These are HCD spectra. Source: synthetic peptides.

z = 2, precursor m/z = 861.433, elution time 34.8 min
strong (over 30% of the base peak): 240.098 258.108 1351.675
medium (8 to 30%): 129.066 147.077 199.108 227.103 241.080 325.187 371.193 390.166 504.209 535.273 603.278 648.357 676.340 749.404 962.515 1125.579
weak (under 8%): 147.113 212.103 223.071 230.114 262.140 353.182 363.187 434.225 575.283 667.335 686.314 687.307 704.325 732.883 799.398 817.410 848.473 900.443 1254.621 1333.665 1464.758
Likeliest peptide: EQIPEYNVTITATDK [0.99]
Formula: C75H120N18O28
Share of listed intensity explained: 87%
Bonds covered: 13 of 14
Order not shown by the fragments: E1-Q2
Fragment annotation:
y1	147.11
int PE-CO	199.11
int PE	227.10
a2	230.11
b2-H2O	240.10
b2-NH3	241.08
b2	258.11
y2	262.14
b3-H2O	353.18
y3	363.19
b3	371.19
int PEY	390.17
y4	434.23
int PEYN	504.21
y5	535.27
int PEYNV	603.28
y6	648.36
y12-H2O(2+)	667.34
y12(2+)	676.34
int PEYNVT	704.33
y13(2+)	732.88
y7	749.40
y8	848.47
y9	962.52
y10	1125.58
y11	1254.62
y12-H2O	1333.67
y12	1351.68
y13	1464.76